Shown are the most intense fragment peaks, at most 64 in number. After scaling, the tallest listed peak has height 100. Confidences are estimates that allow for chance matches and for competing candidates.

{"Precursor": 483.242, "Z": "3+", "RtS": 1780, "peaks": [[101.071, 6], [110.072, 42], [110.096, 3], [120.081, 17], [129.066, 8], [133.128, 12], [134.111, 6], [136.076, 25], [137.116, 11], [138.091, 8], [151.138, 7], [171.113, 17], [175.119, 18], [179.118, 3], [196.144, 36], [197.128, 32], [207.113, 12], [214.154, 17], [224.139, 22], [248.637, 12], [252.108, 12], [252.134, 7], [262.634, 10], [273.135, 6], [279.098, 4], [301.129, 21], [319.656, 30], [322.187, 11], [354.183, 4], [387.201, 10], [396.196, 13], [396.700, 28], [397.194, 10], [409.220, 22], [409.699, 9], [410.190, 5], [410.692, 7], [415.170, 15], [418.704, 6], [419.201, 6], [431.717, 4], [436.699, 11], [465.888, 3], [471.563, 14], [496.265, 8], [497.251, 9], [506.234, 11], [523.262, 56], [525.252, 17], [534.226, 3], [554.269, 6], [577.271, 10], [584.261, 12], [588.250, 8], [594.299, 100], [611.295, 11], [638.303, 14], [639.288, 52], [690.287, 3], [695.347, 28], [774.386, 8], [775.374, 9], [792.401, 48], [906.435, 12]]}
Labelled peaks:
- 175.119: y1 +R
- 322.187: y2 +F
- 409.220: y3 +S
- 523.262: y4 +N
- 594.299: y5 +A
- 695.347: y6 +T
- 792.401: y7 +P
- 396.700: y7²⁺
- 906.435: y8 +N
- 506.234: y4-NH3
- 577.271: y5-NH3
- 774.386: y7-H2O
- 775.374: y7-NH3
- 224.139: b2-H2O
- 387.201: b3-H2O
- 262.634: b4-H2O²⁺
- 638.303: b5-H2O
- 639.288: b5-NH3
- 319.656: b5-H2O²⁺
- 418.704: b7-H2O²⁺
- 419.201: b7-NH3²⁺
- 101.071: a1
- 214.154: a2
- 252.108: internal HN
- 273.135: internal YH-CO
- 301.129: internal YH
- 415.170: internal YHN
- 110.072: Imm-H
- 120.081: Imm-F
- 136.076: Imm-Y
Potential peptides: {"QIYHNPTANSFR": "very high, 99%"}
Modified residues: none
Chemical formula: C64H94N20O19
Explained intensity: 67%
Bonds covered: 8 of 11
Source protein: Vasodilator-stimulated phosphoprotein (VASP, P50552)

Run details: In terms of species, the sample is from Homo sapiens. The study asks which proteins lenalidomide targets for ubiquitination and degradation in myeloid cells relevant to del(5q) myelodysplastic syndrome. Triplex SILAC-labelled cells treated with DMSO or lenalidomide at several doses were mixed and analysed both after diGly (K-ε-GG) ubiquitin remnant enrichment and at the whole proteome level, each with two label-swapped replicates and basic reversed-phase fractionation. Fragmentation method: HCD.